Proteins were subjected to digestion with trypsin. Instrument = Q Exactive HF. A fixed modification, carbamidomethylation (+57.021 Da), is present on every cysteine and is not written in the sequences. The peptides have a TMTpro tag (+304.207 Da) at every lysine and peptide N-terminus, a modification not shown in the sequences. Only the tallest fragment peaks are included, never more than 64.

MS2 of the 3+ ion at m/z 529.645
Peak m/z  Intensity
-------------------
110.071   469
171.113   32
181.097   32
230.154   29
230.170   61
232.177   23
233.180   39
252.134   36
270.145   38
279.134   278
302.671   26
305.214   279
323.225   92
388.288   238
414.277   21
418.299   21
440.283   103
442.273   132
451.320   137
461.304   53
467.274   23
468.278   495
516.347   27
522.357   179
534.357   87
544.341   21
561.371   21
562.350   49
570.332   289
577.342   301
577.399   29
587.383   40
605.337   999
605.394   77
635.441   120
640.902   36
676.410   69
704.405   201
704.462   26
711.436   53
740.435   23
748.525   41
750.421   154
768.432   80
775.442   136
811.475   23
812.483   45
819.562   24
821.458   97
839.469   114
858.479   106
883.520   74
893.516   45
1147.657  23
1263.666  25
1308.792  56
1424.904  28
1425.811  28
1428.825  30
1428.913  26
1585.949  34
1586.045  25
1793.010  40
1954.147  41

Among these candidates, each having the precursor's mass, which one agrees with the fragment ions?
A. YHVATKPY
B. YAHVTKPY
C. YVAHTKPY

Answer A: YHVATKPY. Count the b and y ions that match: 9 for A, 6 for B and 6 for C.

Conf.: 99%
Assignments: 110.07 [imm. H], 171.11 [VA internal], 279.13 [y2], 305.21 [cleaved tag], 440.28 [a1], 468.28 [b1], 516.35 [TK-H2O internal], 534.36 [TK internal], 577.34 [a2], 587.38 [ATK-H2O internal], 605.34 [b2], 605.39 [ATK internal], 676.41 [a3], 704.41 [b3], 704.46 [VATK internal], 711.44 [y3], 775.44 [b4], 812.48 [y4], 858.48 [b5-H2O], 883.52 [y5], 1308.79 [b6]